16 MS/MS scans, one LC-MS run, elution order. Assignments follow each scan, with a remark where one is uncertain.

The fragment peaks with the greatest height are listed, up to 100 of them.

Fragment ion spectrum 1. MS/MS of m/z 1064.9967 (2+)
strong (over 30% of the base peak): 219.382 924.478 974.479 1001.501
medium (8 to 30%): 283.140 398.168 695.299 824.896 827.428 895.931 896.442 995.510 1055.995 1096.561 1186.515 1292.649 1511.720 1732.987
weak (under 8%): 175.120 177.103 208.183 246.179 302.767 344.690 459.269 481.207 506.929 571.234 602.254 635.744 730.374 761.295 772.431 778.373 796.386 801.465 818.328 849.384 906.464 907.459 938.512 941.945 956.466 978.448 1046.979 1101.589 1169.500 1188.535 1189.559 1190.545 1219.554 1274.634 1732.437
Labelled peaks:
y1 +R	175.120
y4 +ANV	459.269
y8	801.465
y9 +H	938.512
y10 +Y	1101.589
y14	1511.720
y15^2 +H	824.896
y17^2 +FS	941.945
b7	761.295
parent-17^2	1055.995
Sequence: MNFSHGSHEYHAATVANVR as its M+1 isotope
Conf.: 90%
Order taken from the database: M1-N2, F3-S4, G6-S7, H8-E9, A12-V15, A16-V18

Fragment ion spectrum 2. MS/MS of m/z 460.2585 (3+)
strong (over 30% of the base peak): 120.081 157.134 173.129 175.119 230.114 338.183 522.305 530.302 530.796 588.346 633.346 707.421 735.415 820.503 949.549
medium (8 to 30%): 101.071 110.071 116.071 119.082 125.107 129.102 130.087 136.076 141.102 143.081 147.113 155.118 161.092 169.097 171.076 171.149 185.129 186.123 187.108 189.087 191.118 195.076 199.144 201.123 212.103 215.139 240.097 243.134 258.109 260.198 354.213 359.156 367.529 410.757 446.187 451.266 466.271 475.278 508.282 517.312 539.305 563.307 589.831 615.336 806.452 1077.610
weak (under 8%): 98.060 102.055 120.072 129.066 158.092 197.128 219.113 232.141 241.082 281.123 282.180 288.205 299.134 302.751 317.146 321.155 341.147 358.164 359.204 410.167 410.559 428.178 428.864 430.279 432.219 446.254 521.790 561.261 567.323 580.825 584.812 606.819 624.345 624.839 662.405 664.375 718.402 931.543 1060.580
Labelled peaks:
y1 +R	175.119
y2 +Y	338.183
y3 +L	451.266
y4 +A	522.305
y5 +K[Carbamidomethyl]	707.421
y5^2	354.213
y6 +I	820.503
y6^2	410.757
y7 +E	949.549
y7^2	475.278
y8 +Q	1077.610
y8^2	539.305
y9^2 +T	589.831
y10^2 +S	633.346
b2 +LS	201.123
y1-17	158.092
y2-17	321.155
y7-18	931.543
y7-18^2	466.271
y8-17	1060.580
y8-18^2	530.302
y8-17^2	530.796
y9-18^2	580.825
y10-18^2	624.345
y10-17^2	624.839
a2	173.129
int AL-28	157.134
int ST-28	161.092
int ST-18	171.076
int AL	185.129
int ST	189.087
int TQ-18	212.103
int EI-28	215.139
int TQ	230.114
int QE-18	240.097
int EI	243.134
int QE	258.109
int STQ-18	299.134
int STQ	317.146
int TQE-18	341.147
int TQE	359.156
int STQE	446.187
Q immonium	101.071
E immonium	102.055
Y immonium	136.076
Sequence: LSTQEIK[Carbamidomethyl]ALYR
Conf.: 90%
Order taken from the database: none

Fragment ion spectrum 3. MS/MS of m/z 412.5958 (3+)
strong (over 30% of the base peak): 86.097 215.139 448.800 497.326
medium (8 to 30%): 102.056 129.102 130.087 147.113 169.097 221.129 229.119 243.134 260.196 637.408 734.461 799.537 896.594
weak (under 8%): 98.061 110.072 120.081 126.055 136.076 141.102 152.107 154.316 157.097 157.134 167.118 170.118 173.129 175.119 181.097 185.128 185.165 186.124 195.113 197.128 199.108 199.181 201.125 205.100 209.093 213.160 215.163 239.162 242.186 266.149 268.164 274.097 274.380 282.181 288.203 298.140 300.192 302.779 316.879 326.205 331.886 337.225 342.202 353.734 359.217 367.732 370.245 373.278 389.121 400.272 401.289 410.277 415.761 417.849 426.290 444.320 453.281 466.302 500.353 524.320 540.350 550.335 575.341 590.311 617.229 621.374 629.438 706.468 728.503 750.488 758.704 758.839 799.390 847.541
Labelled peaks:
y1 +K	147.113
y2 +I	260.196
y3 +L	373.278
y4 +A	444.320
y5 +K[Carbamidomethyl]	629.438
y6 +V	728.503
y7 +A	799.537
y7^2	400.272
y8 +P	896.594
y8^2	448.800
y9^2 +P	497.326
y9^3	331.886
b2 +LE	243.134
y1-18	129.102
y1-17	130.087
y2-18	242.186
a2	215.139
int PA-28	141.102
int AL-28	157.134
int PP-28	167.118
int PA	169.097
int AL	185.128
int PP	195.113
int PPA	266.149
int PAV	268.164
int K[Carbamidomethyl]AL	370.245
int PAVK[Carbamidomethyl]	453.281
int PAVK[Carbamidomethyl]A	524.320
int PPAVK[Carbamidomethyl]	550.335
int PPAVK[Carbamidomethyl]A	621.374
int PAVK[Carbamidomethyl]AL	637.408
L/I immonium	86.097
E immonium	102.056
Sequence: LEPPAVK[Carbamidomethyl]ALIK
Conf.: 90%
Order taken from the database: L1-E2

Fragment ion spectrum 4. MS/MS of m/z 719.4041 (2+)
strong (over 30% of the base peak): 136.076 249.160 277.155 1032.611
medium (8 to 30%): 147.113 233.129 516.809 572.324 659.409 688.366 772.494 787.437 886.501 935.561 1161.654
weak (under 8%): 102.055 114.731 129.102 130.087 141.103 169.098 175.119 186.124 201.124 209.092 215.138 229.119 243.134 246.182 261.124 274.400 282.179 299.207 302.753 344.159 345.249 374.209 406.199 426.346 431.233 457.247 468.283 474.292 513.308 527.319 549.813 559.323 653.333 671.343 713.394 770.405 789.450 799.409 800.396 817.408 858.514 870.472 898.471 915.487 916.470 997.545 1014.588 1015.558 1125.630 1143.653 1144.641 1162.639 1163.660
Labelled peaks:
y1 +K	147.113
y2 +V	246.182
y3 +V	345.249
y4 +E	474.292
y5 +K[Carbamidomethyl]	659.409
y6 +L	772.494
y7 +Y	935.561
y7^2	468.283
y8 +P	1032.611
y8^2	516.809
y9 +E	1161.654
b2 +YL	277.155
b3 +E	406.199
y1-18	129.102
y1-17	130.087
y9-18	1143.653
y9-18^2	572.324
a2	249.160
int EV-28	201.124
int LE-28	215.138
int EV	229.119
int PY-28	233.129
int LE	243.134
int PY	261.124
int LK[Carbamidomethyl]	299.207
int PYL	374.209
int LK[Carbamidomethyl]EV	527.319
int PYLK[Carbamidomethyl]	559.323
int PYLK[Carbamidomethyl]E	688.366
int PYLK[Carbamidomethyl]EV	787.437
E immonium	102.055
Y immonium	136.076
Sequence: YLEPYLK[Carbamidomethyl]EVVK
Conf.: 75%

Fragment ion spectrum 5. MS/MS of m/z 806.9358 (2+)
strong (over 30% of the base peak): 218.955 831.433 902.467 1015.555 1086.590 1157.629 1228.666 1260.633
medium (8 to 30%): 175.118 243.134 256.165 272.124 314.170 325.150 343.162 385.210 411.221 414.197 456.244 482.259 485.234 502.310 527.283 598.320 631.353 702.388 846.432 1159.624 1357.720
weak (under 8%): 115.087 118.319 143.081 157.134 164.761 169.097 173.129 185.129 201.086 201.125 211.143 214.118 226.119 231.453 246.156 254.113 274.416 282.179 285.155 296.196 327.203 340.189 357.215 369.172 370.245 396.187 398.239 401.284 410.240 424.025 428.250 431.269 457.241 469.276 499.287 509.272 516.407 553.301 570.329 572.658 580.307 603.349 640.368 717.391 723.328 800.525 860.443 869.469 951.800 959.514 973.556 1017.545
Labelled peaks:
y1 +R	175.118
y2 +A	246.156
y3 +K[Carbamidomethyl]	431.269
y4 +A	502.310
y5 +E	631.353
y6 +A	702.388
y7 +E	831.433
y8 +A	902.467
y9 +I	1015.555
y10 +A	1086.590
y11 +A	1157.629
y12 +A	1228.666
y13 +E	1357.720
b2 +AA	143.081
b3 +L	256.165
b4 +E	385.210
b5 +A	456.244
b6 +A	527.283
b7 +A	598.320
b6-18	509.272
b7-18	580.307
a2	115.087
a4	357.215
a5	428.250
a6	499.287
a7	570.329
int AL-28	157.134
int AL	185.129
int EA	201.086
int AAA	214.118
int LE	243.134
int EAA-18	254.113
int EAA	272.124
int ALE	314.170
int AAAI	327.203
int EAAA	343.162
int AEAK[Carbamidomethyl]	457.241
Sequence: AALEAAAIAEAEAK[Carbamidomethyl]AR
Conf.: 90%
Order taken from the database: none

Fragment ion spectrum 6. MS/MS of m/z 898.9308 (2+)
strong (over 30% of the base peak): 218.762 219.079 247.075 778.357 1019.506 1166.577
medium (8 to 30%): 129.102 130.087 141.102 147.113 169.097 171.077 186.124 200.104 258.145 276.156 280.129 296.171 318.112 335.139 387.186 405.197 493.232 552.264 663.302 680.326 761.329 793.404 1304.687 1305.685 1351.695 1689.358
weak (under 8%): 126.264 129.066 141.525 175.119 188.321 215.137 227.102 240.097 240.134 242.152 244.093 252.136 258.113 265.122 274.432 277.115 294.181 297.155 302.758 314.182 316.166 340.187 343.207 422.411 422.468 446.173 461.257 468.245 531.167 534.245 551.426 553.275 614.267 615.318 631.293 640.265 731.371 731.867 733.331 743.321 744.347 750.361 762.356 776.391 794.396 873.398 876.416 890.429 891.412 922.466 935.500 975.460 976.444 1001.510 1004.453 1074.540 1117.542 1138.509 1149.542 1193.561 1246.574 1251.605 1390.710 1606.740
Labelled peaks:
y1 +K	147.113
y2 +E	276.156
y3 +E	405.197
y4 +F	552.264
y5 +Q	680.326
y6 +I	793.404
y7 +E	922.466
y8 +P	1019.506
y9 +F	1166.577
y10 +K[Carbamidomethyl]	1351.695
b2 +DM	247.075
b3 +A	318.112
b4 +Q	446.173
b5 +K[Carbamidomethyl]	631.293
b6 +F	778.357
b8 +PE	1004.453
b9 +I	1117.542
y1-18	129.102
y1-17	130.087
y2-18	258.145
y3-18	387.186
y5-17	663.302
y6-17	776.391
y9-17	1149.542
y11-18^2	731.371
y11-17^2	731.867
b5-17	614.267
b6-17	761.329
a2	219.079
a6	750.361
parent-17^2	890.429
int AQ	200.104
int PE	227.102
int IQ	242.152
int QK[Carbamidomethyl]	314.182
int PEI	340.187
int PEIQ	468.245
int PEIQF	615.318
Sequence: DMAQK[Carbamidomethyl]FPEIQFEEK
Conf.: 90%
Order taken from the database: D1-M2

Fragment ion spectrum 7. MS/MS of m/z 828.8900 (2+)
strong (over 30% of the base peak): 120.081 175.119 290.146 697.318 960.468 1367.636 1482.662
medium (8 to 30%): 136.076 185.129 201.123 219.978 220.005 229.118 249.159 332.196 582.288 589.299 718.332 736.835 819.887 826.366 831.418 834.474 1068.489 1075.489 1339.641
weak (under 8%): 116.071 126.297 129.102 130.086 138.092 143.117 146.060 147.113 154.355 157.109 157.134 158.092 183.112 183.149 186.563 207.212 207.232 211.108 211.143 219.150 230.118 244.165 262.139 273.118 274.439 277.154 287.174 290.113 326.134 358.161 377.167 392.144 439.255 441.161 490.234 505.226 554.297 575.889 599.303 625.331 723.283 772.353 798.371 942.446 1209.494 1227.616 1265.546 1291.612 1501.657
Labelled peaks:
y1 +R	175.119
y2 +D	290.146
y4 +AE	490.234
y5 +V	589.299
y6 +E	718.332
y7 +L	831.418
y8 +E	960.468
y9 +D	1075.489
y12^2 +FVE[Cation:Na]	736.835
y13^2 +A	772.353
b2 +LA	185.129
b3 +F	332.196
b5 +VE[Cation:Na]	582.288
b6 +D	697.318
b7 +E	826.366
b9 +LE	1068.489
b12 +VAE	1367.636
b13 +D	1482.662
y1-18	157.109
y1-17	158.092
y2-17	273.118
y8-18	942.446
y10-17	1209.494
a2	157.134
a5	554.297
a7	798.371
a12	1339.641
parent-18^2	819.887
int EV-28	201.123
int EV-18	211.108
int EV	229.118
int DEL	358.161
F immonium	120.081
Sequence: LAFVEDELEVAEDR plus a sodium ion in place of a proton (+21.982 Da), site not determined
Conf.: 90%

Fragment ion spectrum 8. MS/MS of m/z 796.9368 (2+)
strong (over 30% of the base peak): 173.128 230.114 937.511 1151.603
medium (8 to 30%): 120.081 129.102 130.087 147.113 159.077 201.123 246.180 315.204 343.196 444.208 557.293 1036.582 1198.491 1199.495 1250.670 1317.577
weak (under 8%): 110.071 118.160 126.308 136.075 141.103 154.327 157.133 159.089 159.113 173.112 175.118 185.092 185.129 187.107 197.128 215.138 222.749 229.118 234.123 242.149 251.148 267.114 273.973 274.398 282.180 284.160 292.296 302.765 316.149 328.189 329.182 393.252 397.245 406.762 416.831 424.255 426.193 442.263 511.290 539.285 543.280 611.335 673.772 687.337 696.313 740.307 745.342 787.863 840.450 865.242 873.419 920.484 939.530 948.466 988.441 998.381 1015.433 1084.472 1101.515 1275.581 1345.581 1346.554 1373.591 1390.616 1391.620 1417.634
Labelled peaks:
y1 +R	175.118
y8	840.450
y9 +P	937.511
y10 +V	1036.582
y11 +D	1151.603
y12 +V	1250.670
b2 +TG	159.077
b3 +A	230.114
b4 +I	343.196
b5 +V	442.263
b6 +D	557.293
y9-17	920.484
b5-18	424.255
b6-18	539.285
a4	315.204
int AI-28	157.133
int AI	185.129
int VP	197.128
int GAI	242.149
int IVD	328.189
Sequence: TGAIVDVPVGD[Dehydrated]ELLGR
Conf.: 65%
Close rivals: TGAIVDVPVGDE[Dehydrated]LLGR, 15%

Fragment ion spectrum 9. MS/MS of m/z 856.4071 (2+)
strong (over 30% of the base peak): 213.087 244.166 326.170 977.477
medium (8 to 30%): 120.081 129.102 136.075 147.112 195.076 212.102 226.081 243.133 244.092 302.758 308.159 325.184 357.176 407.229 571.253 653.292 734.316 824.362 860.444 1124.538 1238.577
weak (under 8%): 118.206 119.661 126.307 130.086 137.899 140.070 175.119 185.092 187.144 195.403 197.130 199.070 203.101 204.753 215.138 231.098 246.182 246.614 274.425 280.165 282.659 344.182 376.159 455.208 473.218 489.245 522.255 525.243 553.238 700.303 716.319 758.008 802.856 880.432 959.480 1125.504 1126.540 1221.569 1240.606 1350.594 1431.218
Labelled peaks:
y1 +K	147.112
y2 +P	244.166
y3 +Y	407.229
y4 +D	522.255
y5 +M	653.292
y7 +NI	880.432
y8 +P	977.477
y8^2	489.245
y9 +F	1124.538
y10 +N	1238.577
b2 +ET	231.098
b3 +L	344.182
b4 +E	473.218
y1-18	129.102
y1-17	130.086
y8-18	959.480
y10-17	1221.569
y11-17	1350.594
b2-18	213.087
b3-18	326.170
b4-18	455.208
b6-18	716.319
a2	203.101
int TL-28	187.144
int TL-18	197.130
int PN	212.102
int TL	215.138
int EN-18	226.081
int LE	243.133
int EN	244.092
int PNI	325.184
int LEN	357.176
int PNIMD	571.253
int PNIMDY	734.316
F immonium	120.081
Y immonium	136.075
Sequence: ETLENFPNIMDYPK as its M+1 isotope
Conf.: 99%
Order taken from the database: E1-T2, N8-I9

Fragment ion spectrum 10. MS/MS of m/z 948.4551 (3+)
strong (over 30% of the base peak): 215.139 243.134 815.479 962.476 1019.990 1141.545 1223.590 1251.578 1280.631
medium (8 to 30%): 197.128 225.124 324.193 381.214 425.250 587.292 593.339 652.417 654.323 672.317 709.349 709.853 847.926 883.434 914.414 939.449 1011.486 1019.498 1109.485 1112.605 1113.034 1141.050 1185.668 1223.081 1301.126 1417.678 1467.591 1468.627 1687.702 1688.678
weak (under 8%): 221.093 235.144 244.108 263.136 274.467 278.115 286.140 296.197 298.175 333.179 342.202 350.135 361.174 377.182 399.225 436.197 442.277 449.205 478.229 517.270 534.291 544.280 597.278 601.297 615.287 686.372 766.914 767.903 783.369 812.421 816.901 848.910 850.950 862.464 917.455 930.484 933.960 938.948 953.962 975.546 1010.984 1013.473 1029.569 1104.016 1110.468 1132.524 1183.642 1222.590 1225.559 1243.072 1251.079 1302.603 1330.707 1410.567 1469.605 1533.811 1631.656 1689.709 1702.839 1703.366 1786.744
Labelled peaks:
y4	442.277
y6 +PL	652.417
y7 +Y	815.479
y9 +VD	1029.569
y10 +R	1185.668
y10^2	593.339
y12^2 +AD	686.372
y13^2 +Y	767.903
y14^2 +C[Carbamidomethyl]	847.926
y15^2 +A	883.434
y16^2 +T	933.960
y17^2 +G	962.476
y18^2 +N[Deamidated]	1019.990
y19^2 +W	1113.034
y20^2 +G	1141.545
y21^2 +Y	1223.081
y22^2 +G	1251.578
y23^2 +V	1301.126
b2 +EI	243.134
b3 +V	342.202
b4 +G	399.225
y4-17	425.250
y17-17^2	953.962
y18-18^2	1010.984
y18-17^2	1011.486
y19-18^2	1104.016
y20-18^2	1132.524
y22-17^2	1243.072
b2-18	225.124
b3-18	324.193
b4-18	381.214
b5-18	544.280
b6-18	601.297
a2	215.139
int GY	221.093
int GW	244.108
int GYG	278.115
int YAD	350.135
int VGYG	377.182
y21^2 M+1	1223.590
Sequence: EIVGYGWN[Deamidated]GTAC[Carbamidomethyl]YADRVDYPLPAVR
Conf.: 99%
Order taken from the database: E1-I2, A14-D15, V17-D18, P20-L21, P22-R25

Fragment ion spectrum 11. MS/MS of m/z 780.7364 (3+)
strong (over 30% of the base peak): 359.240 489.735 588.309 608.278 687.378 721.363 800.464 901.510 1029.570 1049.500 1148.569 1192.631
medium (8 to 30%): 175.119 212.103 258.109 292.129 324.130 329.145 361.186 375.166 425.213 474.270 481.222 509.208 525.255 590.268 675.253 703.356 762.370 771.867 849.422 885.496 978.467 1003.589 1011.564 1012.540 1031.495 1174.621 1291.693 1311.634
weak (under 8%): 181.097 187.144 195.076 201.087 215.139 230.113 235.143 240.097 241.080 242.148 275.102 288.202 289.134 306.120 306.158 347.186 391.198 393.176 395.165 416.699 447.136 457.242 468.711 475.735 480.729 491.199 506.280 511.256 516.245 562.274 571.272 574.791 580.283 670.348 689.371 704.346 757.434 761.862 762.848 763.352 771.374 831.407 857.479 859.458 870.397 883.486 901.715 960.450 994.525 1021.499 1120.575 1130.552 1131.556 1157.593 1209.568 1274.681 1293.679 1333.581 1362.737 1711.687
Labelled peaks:
y1 +R	175.119
y2 +I	288.202
y3 +A	359.240
y4 +D	474.270
y5 +N	588.309
y6 +V	687.378
y7 +I	800.464
y8 +T	901.510
y9 +Q	1029.570
y10 +Y	1192.631
y11 +V	1291.693
y12 +A	1362.737
b2 +EH[Carbamidomethyl]	324.130
b3 +A	395.165
b4 +N	509.208
b5 +V	608.278
b6 +I	721.363
b6^2	361.186
b7 +Q	849.422
b7^2	425.213
b8 +E	978.467
b8^2	489.735
b9 +A	1049.500
b9^2	525.255
b10 +V	1148.569
b10^2	574.791
b11 +Y	1311.634
y4-17	457.242
y6-17	670.348
y9-18	1011.564
y9-17	1012.540
y9-18^2	506.280
y10-18	1174.621
y11-17	1274.681
b2-18	306.120
b4-18	491.199
b5-18	590.268
b6-18	703.356
b7-18	831.407
b7-17^2	416.699
b8-18	960.450
b8-18^2	480.729
b8-17^2	481.222
b9-18	1031.495
b9-18^2	516.245
b10-18	1130.552
b13-18^2	761.862
a5	580.283
a9	1021.499
a10	1120.575
int TI-28	187.144
int EA	201.087
int QT-18	212.103
int TI	215.139
int QT	230.113
int QE-18	240.097
int IQ	242.148
int QE	258.109
int YQ	292.129
int QEA	329.145
int YQT-18	375.166
int VYQ	391.198
int YQT	393.176
b10-18 M+1	1131.556
Sequence: EH[Carbamidomethyl]ANVIQEAVYQTIVNDAIR
Conf.: 55%
Close rivals: E[Carbamidomethyl]HANVIQEAVYQTIVNDAIR, 15%

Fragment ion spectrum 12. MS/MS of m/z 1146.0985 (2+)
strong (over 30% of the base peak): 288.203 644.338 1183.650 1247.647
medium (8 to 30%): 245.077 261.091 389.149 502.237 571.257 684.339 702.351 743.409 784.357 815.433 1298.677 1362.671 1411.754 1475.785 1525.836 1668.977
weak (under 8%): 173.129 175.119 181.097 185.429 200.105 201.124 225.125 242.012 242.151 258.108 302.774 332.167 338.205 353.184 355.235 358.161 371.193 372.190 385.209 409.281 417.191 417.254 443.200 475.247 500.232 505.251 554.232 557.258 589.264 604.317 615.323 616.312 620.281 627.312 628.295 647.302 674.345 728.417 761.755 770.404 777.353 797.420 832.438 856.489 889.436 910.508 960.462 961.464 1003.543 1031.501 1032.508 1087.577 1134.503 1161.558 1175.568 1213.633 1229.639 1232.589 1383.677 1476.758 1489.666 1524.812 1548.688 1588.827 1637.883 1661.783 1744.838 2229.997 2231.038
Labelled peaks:
y1 +R	175.119
y2 +I	288.203
y6	644.338
y7 +V	743.409
y8 +I	856.489
y9 +F	1003.543
y11 +PM[Oxidation]	1247.647
y12 +D	1362.671
y14 +LL	1588.827
b2 +SI	201.124
b3 +M	332.167
b5 +EQ	589.264
b6 +L	702.351
b7 +L	815.433
y6-17	627.312
y11-64	1183.650
y11-18	1229.639
y11-18^2	615.323
y12-64	1298.677
y13-64	1411.754
b4-18	443.200
b5-18	571.257
b6-18	684.339
b7-18	797.420
b8-18	910.508
a2	173.129
int QL	242.151
int EQ	258.108
int ME	261.091
int EQL-18	353.184
int QLL	355.235
int EQL	371.193
int MEQ	389.149
int IMEQ	502.237
int PM[Oxidation]FI	505.251
int PM[Oxidation]FIV	604.317
Sequence: SIMEQLLLDPM[Oxidation]FIVPGSDIR as its M+1 isotope
Conf.: 99%
Order taken from the database: S1-I2, E4-Q5, P10-M11, P15-D18

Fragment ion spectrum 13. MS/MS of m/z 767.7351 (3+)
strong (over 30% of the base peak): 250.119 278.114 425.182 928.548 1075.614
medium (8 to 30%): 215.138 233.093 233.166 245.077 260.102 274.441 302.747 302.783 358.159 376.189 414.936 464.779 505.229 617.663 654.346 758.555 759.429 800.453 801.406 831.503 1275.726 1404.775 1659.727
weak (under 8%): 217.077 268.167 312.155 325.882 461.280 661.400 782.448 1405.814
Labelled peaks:
y4	461.280
y6 +SL	661.400
y8 +GL	831.503
y9 +P	928.548
y9^2	464.779
y10 +F	1075.614
y12 +SI	1275.726
y13 +E	1404.775
y14^2 +I	759.429
b2 +NY	278.114
b3 +F	425.182
b2-18	260.102
a2	250.119
int DE	245.077
int PGL	268.167
int IDE	358.159
int FID	376.189
int FIDE	505.229
Sequence: NYFIDEIESIFPGLSLADKK as its M+2 isotope
Conf.: 99%
Order taken from the database: N1-Y2, I4-E6, S9-I10, G13-L14, S15-L16, A17-K20

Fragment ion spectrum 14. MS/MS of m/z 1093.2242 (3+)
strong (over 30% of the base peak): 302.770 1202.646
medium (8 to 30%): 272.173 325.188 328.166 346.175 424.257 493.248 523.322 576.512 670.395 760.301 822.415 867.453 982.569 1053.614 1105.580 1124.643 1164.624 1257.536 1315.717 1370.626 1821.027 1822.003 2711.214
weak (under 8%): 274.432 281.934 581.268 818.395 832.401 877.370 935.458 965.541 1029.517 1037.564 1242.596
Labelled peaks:
y5	581.268
y7 +LQ	822.415
y10 +GLL	1105.580
y11 +P	1202.646
y12 +L	1315.717
b11	1257.536
b12 +I	1370.626
y19-17^2	1037.564
int PTF-18	328.166
int PTF	346.175
int PTFF	493.248
Sequence: FLYENDADFAAIPTFFVLPGLLLQMSTDK as its M+1 isotope
Conf.: 90%
Order taken from the database: F1-A11, P13-V17, G20-L22, L23-Q24, M25-K29

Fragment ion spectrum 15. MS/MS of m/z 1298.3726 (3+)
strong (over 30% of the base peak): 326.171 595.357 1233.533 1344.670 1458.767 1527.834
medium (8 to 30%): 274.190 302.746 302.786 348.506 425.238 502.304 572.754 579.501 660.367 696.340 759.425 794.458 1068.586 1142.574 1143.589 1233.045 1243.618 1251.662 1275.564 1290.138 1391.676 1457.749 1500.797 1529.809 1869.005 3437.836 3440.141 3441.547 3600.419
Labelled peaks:
y6	660.367
y7 +V	759.425
y10 +GYY	1142.574
y11 +T	1243.618
y12 +T	1344.670
y13 +I	1457.749
b5	595.357
b11	1251.662
b13 +YI	1527.834
int PIDV	425.238
Sequence: RLPLDPSIIMDYIPIDVVVNGIITTGYYVNSLQAK as its M+2 isotope
Conf.: 50%
Close rivals: RLPLDPSIIMDYIPIDVVVN[Deamidated]GIITTGYYVNSLQAK as its M+1 isotope, 40%

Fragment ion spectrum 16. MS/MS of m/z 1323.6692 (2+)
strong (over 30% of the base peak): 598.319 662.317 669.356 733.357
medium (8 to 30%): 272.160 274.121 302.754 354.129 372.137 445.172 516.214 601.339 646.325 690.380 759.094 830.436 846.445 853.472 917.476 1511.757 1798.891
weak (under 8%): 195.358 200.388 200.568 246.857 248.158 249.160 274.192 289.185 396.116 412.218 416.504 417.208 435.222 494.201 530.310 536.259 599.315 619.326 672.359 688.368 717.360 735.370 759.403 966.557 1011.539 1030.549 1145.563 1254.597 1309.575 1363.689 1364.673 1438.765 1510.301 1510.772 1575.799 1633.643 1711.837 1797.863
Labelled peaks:
y3 +AAK	289.185
y6 +PM[Oxidation]E	662.317
y7 +A	733.357
y8 +L	846.445
y9 +A	917.476
y10 +I	1030.549
y13 +FAD	1363.689
y14 +F	1510.772
y17 +SAE	1797.863
b3 +TGL	272.160
b4 +Y	435.222
b7 +LAA	690.380
y6-64	598.319
y7-64	669.356
y9-64	853.472
y10-64	966.557
y15-64	1575.799
b4-18	417.208
b6-18	601.339
b7-18	672.359
b8-18	759.403
b9-18	830.436
int APM[Oxidation]E	445.172
int PM[Oxidation]EAA	516.214
Sequence: TGLYLAASASAEFFADIALAPM[Oxidation]EAAK as its M+1 isotope
Conf.: 90%
Order taken from the database: T1-L3, L5-A7, S8-A9, S10-E12, F14-D16, P21-E23, A24-K26

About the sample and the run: Taxonomy: Drosophila melanogaster. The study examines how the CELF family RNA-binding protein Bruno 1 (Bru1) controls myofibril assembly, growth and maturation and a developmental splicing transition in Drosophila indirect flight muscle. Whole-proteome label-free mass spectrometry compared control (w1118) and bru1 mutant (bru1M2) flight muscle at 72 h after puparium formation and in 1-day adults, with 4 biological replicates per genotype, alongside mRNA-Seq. The enzyme used for digestion was trypsin. Tandem mass spectra were obtained on Q Exactive HF by means of HCD fragmentation.